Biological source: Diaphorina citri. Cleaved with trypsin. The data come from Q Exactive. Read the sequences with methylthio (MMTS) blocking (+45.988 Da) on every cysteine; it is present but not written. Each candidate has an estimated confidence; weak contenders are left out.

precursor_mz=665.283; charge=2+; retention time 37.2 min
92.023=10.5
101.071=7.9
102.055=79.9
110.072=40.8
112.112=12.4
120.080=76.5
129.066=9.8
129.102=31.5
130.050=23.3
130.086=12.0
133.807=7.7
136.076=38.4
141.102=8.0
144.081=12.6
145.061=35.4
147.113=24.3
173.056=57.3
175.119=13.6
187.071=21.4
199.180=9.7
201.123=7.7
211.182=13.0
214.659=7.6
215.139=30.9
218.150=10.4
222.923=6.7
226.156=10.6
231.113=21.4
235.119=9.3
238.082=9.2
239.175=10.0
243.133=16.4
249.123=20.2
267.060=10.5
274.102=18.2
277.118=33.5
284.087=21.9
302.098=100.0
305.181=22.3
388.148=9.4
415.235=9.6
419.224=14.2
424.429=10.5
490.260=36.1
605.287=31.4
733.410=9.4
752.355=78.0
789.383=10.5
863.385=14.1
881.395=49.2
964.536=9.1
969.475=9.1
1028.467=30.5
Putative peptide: DGEFEFDANSAK
Posterior probability: 0.99
Alternative assignments: n/a
Molecular formula: C57H80N14O23 | Theoretical neutral mass: 1328.5521 Da | Intensity explained: 67% | Source protein: LOW QUALITY PROTEIN: apolipophorins-like (LOC103505251, A0A3Q0IJI9) | Precursor neutral mass: 1328.551 Da | Residues the ladder does not order: D1-G2
What each peak is:
102.055,imm(E)
120.080,imm(F)
129.102,y1-H2O
130.086,y1-NH3
145.061,a2
147.113,y1
173.056,b2
187.071,int GE
201.123,y2-NH3
218.150,y2
249.123,int EF-CO
274.102,a3
277.118,int EF
284.087,b3-H2O
302.098,b3
305.181,y3
419.224,y4
490.260,y5
605.287,y6
752.355,y7
863.385,y8-H2O
881.395,y8
1028.467,y9